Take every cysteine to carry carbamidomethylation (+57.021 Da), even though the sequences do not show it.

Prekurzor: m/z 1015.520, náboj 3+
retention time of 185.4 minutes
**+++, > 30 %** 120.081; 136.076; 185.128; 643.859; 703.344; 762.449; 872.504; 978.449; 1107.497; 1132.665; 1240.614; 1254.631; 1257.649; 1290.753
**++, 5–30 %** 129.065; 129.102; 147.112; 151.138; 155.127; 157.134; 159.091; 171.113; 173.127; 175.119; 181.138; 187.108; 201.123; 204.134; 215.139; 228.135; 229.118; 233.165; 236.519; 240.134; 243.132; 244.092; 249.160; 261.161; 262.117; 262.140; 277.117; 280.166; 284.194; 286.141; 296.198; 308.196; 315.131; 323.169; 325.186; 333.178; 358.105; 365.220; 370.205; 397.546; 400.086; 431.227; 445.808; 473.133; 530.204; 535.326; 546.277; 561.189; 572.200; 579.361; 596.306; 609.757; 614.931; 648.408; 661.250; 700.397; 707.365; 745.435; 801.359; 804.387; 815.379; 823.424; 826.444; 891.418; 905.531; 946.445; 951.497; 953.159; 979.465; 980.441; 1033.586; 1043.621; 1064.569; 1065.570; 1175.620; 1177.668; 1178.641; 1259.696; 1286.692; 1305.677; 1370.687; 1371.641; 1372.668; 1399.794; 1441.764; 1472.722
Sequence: VAGPPILNPIANEIYLNFESSTPCLADK as its M+1 isotope
Match confidence: high
Other contenders: n/a
PTMs: only the fixed ones; Calculated mass: 3042.5372 Da; Share of listed intensity explained: 38%; Bonds covered: 18 of 27; Species: Homo sapiens; Measured neutral mass: 3043.538 Da (M+1 peak); Order not shown by the fragments: P5-I6, P9-A11, N12-E13, Y15-F18, P23-L25
Matched peaks:
y6: 703.34
immonium Y: 136.08
immonium F: 120.08
b8: 762.45
y9: 978.45
y10: 1107.50
y3: 333.18
b6: 535.33
b14: 1399.79
b13: 1286.69
AGPP internal: 323.17
b3: 228.14
b2: 171.11
GPPI internal: 365.22
y7: 804.39
y27^2+: 1472.72
y1: 147.11
b11: 1043.62
b8-NH3: 745.44
b7: 648.41
PPI internal: 308.20
y8: 891.42
y1-H2O: 129.10
ANE internal: 315.13
b4: 325.19
STP internal: 286.14
y2: 262.14

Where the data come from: The sample material stems from Homo sapiens. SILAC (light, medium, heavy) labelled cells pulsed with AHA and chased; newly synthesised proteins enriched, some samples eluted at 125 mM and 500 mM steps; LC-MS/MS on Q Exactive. For digestion, trypsin was used. Fragmented by HCD.